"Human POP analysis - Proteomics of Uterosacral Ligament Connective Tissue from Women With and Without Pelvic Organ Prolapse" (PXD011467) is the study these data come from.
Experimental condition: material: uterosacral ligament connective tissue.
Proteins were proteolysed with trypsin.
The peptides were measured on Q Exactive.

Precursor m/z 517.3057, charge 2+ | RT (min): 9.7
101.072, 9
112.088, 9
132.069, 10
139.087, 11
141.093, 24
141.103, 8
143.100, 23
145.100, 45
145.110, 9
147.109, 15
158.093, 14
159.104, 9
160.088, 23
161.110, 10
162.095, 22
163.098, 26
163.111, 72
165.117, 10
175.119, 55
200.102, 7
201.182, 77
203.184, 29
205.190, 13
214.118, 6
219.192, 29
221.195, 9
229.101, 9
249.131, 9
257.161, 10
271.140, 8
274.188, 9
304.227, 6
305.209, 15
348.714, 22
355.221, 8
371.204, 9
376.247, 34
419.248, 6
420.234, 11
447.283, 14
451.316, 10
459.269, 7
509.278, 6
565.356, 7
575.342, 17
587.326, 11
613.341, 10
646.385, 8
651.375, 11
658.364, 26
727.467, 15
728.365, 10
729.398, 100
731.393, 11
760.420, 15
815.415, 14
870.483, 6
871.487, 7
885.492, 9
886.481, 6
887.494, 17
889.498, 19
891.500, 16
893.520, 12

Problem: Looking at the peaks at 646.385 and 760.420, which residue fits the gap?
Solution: The spacing of 114.035 matches asparagine (N), whose residue mass is 114.043.

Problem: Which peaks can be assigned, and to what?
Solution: y1 at 175.119, y2 at 274.188, y4 at 459.269, y5 at 587.326, y6 at 658.364, b1 at 376.247, b2 at 447.283, b3 at 575.342, b4 at 646.385, b5 at 760.420, y1-NH3 at 158.093, y2-NH3 at 257.161, y3-NH3 at 371.204, int. AQA at 271.140, Q immonium at 101.072, R-NH3 immonium at 112.088

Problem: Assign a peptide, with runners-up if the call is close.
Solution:
1. [iTRAQ8plex]-AAQANVR: very strong, 99%

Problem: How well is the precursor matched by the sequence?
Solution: From the calculated m/z, 517.3064, an error of -1.4 ppm follows.

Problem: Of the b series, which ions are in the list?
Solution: b1, b2, b3, b4 and b5.

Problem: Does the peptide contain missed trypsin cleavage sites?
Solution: None.

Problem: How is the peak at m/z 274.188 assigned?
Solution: The annotation at m/z 274.188 is y2, which stands for the last 2 residues (VR), charge 1+.